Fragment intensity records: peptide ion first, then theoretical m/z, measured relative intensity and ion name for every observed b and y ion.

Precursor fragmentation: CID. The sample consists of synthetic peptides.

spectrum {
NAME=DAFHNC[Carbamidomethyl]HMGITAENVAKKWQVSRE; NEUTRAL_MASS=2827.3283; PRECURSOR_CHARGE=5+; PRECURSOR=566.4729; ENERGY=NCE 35
     peak_mz    Rel. Int.          ion
     187.071            8           b2
     196.100            1        y3 2+
     236.103            1        b4 2+
     293.124            1        b5 2+
     304.162            2           y2
     309.664            2        y5 2+
     311.503            2        y7 3+
     338.462            2        b8 3+
     354.201            2        y8 3+
     357.469            2        b9 3+
     373.140            3        b6 2+
     377.880           13        y9 3+
     391.194           18           y3
     395.164            2       b10 3+
     402.704            7        y6 2+
     410.903           11       y10 3+
     441.669           35        b7 2+
     448.918           52       y11 3+
     452.526            4       b12 3+
     466.751           20        y7 2+
     471.199           11           b4
     490.262           28           y4
     491.932           12       y12 3+
     495.540           22       b13 3+
     507.189           22        b8 2+
     515.611           14       y13 3+
     530.799           41        y8 2+
     535.700           13        b9 2+
     549.293           63       y14 3+
     566.317            1        y9 2+
     566.577            1       b15 3+
     585.242            7           b5
     586.988           19       y15 3+
     592.242           20       b10 2+
     615.851           17       y10 2+
     618.321           23           y5
     632.954            1       b17 3+
     642.766           20       b11 2+
     649.675           80       y17 3+
     672.873           36       y11 2+
     675.652           13       b18 3+
     678.285           68       b12 2+
     695.362            9       y18 3+
     737.394           18       y12 2+
     737.679           18       b19 3+
     742.806          100       b13 2+
     745.272           12           b6
     772.913           14       y13 2+
     780.365            2       b20 3+
     786.720           11       y20 3+
     799.827           77       b14 2+
     804.400           46           y6
     813.388           10       b21 3+
     823.436           47       y14 2+
     832.406            2       y21 3+
     842.399            2       b22 3+
     849.362            8       b15 2+
     879.979            3       y15 2+
     881.429            2       y22 3+
     882.331           11           b7
     894.432            1       b23 3+
     905.108            1       y23 3+
     908.489           11       y16 2+
     932.495           12           y7
     948.928            1       b17 2+
    1013.372            2           b8
    1042.539            1       y18 2+
    1060.590            1           y8
    1070.393            1           b9
    1122.554            1       y19 2+
    1131.627            1           y9
    1179.576            1       y20 2+
    1183.477            2          b10
    1230.695            1          y10
    1284.525            1          b11
    1344.738            1          y11
    1357.158            1       y23 2+
    1484.604            1          b13
}

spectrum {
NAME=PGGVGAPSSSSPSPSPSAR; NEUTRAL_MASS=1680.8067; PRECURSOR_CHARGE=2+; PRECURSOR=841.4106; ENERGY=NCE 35
     peak_mz    Rel. Int.          ion
     246.156            1           y2
     311.171            5           b4
     333.188            1           y3
     368.193            2           b5
     430.241            6           y4
     439.230           19           b6
     443.225            1        y9 2+
     486.741            1       y10 2+
     517.273            1           y5
     536.283            1           b7
     573.773            1       y12 2+
     614.326           12           y6
     622.299            7       y13 2+
     623.315            2           b8
     657.818            1       y14 2+
     686.329            1       y15 2+
     701.358            2           y7
     710.347            2           b9
     735.863            1       y16 2+
     764.374            3       y17 2+
     792.884            1       y18 2+
     797.379            2          b10
     798.410           26           y8
     884.411            4          b11
     885.442           12           y9
     972.474            8          y10
     981.464            1          b12
    1059.506            7          y11
    1068.496            4          b13
    1146.539            4          y12
    1165.548            1          b14
    1243.591          100          y13
    1252.580            3          b15
    1314.628            6          y14
    1349.633            1          b16
    1371.650           17          y15
    1436.665            1          b17
    1470.718            1          y16
    1507.702            1          b18
    1527.740            1          y17
    1584.761            1          y18
}

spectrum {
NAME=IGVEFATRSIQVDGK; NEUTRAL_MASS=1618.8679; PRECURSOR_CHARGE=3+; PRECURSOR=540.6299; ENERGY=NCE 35
     peak_mz    Rel. Int.          ion
     171.113            4           b2
     204.134           11           y2
     270.181            5           b3
     273.648            1        y5 2+
     319.161            5           y3
     330.190            1        y6 2+
     399.224            7           b4
     418.230            4           y4
     437.743           12        b8 2+
     451.756            4        y8 2+
     481.259            9        b9 2+
     502.280           14        y9 2+
     546.288            6           y5
     546.292            6           b5
     601.830            5       b11 2+
     611.333           54       y11 2+
     617.329            4           b6
     651.364            6       b12 2+
     659.372            5           y6
     675.854           64       y12 2+
     708.878           10       b13 2+
     718.377            2           b7
     725.388           47       y13 2+
     737.388            6       b14 2+
     746.404           54           y7
     753.899          100       y14 2+
     874.478            1           b8
     902.505            1           y8
     961.510            3           b9
    1003.553            1           y9
    1074.590            2          y10
    1074.594            2          b10
    1202.653            1          b11
}